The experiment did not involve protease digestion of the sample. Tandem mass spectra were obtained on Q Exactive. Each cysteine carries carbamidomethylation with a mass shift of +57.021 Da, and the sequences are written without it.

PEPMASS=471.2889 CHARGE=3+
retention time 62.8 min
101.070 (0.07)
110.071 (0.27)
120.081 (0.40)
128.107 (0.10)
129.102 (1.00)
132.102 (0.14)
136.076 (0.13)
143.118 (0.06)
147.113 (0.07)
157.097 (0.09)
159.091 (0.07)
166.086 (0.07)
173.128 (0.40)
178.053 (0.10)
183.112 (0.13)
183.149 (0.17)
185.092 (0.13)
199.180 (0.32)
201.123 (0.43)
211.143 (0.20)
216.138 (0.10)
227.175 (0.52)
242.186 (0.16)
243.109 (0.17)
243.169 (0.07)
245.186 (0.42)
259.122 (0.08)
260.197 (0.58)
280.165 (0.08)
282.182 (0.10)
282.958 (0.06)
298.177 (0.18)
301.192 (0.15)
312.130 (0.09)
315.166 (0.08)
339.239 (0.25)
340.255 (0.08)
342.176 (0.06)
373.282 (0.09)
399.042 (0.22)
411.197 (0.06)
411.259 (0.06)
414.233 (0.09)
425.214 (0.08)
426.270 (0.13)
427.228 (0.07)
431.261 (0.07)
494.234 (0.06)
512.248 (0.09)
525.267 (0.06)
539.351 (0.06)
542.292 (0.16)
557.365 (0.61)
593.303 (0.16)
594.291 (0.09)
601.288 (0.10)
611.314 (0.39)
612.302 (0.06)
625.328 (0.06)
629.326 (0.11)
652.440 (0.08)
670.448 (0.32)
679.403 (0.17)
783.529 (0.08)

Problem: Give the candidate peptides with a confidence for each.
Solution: VTVNQSLLSPLKL
Reliability: firm

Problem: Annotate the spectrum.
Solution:
132.10	y1
260.20	y2
373.28	y3
557.37	y5
670.45	y6
783.53	y7
201.12	b2
414.23	b4
542.29	b5
629.33	b6
242.19	y2-H2O
243.17	y2-NH3
539.35	y5-H2O
652.44	y6-H2O
183.11	b2-H2O
282.18	b3-H2O
525.27	b5-NH3
611.31	b6-H2O
612.30	b6-NH3
173.13	a2
280.17	internal LSP-H2O
298.18	internal LSP
315.17	internal TVN
339.24	internal PLK
342.18	internal VNQ
411.26	internal LLSP
426.27	internal SPLK
101.07	immonium Q